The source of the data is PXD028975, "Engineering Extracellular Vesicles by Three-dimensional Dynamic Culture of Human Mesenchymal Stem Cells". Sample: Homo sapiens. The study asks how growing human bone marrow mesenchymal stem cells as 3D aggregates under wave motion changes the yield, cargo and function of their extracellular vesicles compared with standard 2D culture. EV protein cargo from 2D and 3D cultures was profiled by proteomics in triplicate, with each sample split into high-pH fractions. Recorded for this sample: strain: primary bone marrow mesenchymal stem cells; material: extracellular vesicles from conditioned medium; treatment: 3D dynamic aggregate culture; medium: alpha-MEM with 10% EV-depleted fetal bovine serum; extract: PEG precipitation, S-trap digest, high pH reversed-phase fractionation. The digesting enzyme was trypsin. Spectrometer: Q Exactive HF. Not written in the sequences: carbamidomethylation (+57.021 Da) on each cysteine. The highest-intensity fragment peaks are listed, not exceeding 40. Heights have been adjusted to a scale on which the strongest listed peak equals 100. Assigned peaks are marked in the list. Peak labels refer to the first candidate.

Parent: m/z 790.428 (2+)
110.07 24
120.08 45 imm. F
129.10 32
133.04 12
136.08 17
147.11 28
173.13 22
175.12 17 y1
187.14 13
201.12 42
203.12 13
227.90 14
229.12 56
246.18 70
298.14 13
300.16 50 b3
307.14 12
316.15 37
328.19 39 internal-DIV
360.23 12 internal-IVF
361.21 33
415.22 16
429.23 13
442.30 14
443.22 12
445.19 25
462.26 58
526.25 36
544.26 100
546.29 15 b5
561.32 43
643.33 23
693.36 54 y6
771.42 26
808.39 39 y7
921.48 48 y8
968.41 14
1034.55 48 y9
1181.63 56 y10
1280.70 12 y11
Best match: ADIVFLLDGSINFR
P(correct): 99%
Lower-ranked matches: none
Modifications: none; Calculated monoisotopic mass: 1578.8406 Da; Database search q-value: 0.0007; Residues the ladder does not order: A1-I3, G9-F13